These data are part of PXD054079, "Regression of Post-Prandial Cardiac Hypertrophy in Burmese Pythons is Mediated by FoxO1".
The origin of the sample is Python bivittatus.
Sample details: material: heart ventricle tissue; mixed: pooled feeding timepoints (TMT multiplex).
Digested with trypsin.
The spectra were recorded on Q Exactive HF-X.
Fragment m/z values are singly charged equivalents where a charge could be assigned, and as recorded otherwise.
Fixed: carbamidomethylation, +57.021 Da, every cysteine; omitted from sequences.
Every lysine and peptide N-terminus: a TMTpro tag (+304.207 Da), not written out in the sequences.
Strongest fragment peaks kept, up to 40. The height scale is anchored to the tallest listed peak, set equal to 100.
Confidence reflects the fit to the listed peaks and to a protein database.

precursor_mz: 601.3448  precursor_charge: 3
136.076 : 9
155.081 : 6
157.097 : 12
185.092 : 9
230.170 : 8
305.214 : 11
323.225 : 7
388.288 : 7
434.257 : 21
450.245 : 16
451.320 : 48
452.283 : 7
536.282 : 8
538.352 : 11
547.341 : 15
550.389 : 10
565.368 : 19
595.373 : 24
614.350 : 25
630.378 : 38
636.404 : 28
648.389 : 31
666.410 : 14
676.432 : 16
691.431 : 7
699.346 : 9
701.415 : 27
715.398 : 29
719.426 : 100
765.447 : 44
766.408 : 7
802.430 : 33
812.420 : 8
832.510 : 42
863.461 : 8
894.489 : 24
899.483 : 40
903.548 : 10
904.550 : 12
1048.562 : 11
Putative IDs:
1. EITALAPSTM[Dioxidation]K	90%
Modified residues: dioxidation on M10; Molecular formula: C66[13C]14H138N14[15N]4O25S; Precursor mass error: -1.5 ppm; Observed mass: 1801.013 Da; Stretches of unproven order: none
What each peak is: y1 = 451.320, y2 = 614.350, y3 = 715.398, y4 = 802.430, y5 = 899.483, y5^2 = 450.245, b1 = 434.257, b2 = 547.341, b3 = 648.389, b4 = 719.426, b5 = 832.510, b6 = 903.548, b3-18 = 630.378, b4-18 = 701.415, a4 = 691.431, PS-28 internal = 157.097, PS internal = 185.092, cleaved tag = 305.214